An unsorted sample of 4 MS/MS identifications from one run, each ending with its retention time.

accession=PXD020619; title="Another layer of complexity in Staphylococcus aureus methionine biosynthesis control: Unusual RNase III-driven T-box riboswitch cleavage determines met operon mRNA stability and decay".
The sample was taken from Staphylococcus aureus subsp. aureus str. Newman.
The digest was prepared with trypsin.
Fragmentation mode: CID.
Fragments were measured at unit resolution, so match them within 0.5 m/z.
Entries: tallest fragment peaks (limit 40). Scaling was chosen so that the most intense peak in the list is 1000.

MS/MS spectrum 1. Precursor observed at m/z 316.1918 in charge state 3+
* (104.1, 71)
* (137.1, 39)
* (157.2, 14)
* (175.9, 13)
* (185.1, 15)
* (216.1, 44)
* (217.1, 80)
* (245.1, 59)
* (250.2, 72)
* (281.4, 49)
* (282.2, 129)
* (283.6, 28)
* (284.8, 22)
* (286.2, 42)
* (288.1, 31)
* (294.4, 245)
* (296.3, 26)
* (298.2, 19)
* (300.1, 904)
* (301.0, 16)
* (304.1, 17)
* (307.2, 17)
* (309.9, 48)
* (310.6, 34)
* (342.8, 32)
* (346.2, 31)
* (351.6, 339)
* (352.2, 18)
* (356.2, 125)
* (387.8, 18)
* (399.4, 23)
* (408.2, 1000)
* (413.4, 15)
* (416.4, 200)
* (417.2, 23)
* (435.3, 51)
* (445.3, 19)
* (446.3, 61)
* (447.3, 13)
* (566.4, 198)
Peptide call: MLK(+8.01)PIGNR(+10.01) [0.98]
Fragment assignments: 217.1 a2, 245.1 b2, 282.2 y2-NH3, 283.6 y5^2+, 296.3 b5^2+, 351.6 y6^2+, 356.2 y3, 408.2 y7^2+, 566.4 y5
Eluted at 24.7 min

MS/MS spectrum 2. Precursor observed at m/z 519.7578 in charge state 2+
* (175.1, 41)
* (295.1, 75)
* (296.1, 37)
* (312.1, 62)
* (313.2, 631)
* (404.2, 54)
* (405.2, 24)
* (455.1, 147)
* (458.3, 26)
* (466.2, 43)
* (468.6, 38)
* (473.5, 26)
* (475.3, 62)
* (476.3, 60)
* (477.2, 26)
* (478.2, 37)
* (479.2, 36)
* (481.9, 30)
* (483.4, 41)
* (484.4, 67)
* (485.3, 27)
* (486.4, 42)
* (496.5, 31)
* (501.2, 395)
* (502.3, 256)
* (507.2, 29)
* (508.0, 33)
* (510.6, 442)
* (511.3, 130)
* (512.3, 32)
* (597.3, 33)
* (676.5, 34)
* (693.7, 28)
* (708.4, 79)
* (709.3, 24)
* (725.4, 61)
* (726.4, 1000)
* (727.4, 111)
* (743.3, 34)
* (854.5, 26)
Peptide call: ER(+10.01)SEVDQR(+10.01) [0.99]
Fragment assignments: 295.1 y2-H2O, 313.2 y2, 455.1 y7^2+, 510.6 prec-H2O^2+, 708.4 b6-H2O, 725.4 y6-H2O, 726.4 b6, 727.4 b6 13C, 743.3 y6, 854.5 b7
Eluted at 14.5 min

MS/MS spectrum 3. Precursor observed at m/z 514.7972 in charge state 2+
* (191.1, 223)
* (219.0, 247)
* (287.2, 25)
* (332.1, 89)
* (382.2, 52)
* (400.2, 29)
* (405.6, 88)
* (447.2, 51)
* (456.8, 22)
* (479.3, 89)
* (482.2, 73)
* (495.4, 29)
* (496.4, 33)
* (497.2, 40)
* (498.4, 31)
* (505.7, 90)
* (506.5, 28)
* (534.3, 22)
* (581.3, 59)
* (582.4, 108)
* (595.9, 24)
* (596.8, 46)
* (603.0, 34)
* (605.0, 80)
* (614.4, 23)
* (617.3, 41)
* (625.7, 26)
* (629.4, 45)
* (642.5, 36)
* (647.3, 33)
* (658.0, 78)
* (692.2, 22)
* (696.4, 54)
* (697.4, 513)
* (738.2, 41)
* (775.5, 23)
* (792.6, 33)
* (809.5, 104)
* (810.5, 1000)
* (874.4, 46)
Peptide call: AFLDSLNIK(+8.01) [0.99]
Fragment assignments: 191.1 a2, 219.0 b2, 332.1 b3, 382.2 y3, 405.6 y7^2+, 447.2 b4, 479.3 y8^2+, 495.4 y4, 505.7 prec-H2O^2+, 534.3 b5, 582.4 y5, 629.4 b6-H2O, 647.3 b6, 697.4 y6, 810.5 y7, 874.4 b8
Eluted at 102.2 min

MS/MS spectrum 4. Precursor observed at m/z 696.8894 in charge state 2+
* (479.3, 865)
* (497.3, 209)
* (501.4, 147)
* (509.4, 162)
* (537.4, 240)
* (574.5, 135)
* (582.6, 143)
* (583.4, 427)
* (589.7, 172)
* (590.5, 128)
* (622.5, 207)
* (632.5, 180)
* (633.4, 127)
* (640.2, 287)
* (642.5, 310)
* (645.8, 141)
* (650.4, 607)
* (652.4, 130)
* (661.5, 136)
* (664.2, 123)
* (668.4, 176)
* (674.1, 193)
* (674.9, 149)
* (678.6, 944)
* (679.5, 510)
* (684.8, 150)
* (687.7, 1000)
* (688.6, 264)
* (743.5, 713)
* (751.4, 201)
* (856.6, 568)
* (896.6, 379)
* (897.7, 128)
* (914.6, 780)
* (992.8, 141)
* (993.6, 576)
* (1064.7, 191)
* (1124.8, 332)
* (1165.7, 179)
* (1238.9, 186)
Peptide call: LNTAHITYPLNK(+8.01) [0.99]
Fragment assignments: 479.3 y4, 497.3 y8^2+ or b9-H2O^2+, 509.4 a5, 537.4 b5, 583.4 y10^2+, 642.5 y5, 650.4 b6, 687.7 prec-H2O^2+, 743.5 y6, 751.4 b7, 856.6 y7, 914.6 b8, 993.6 y8, 1064.7 y9, 1124.8 b10, 1165.7 y10, 1238.9 b11
Eluted at 52.7 min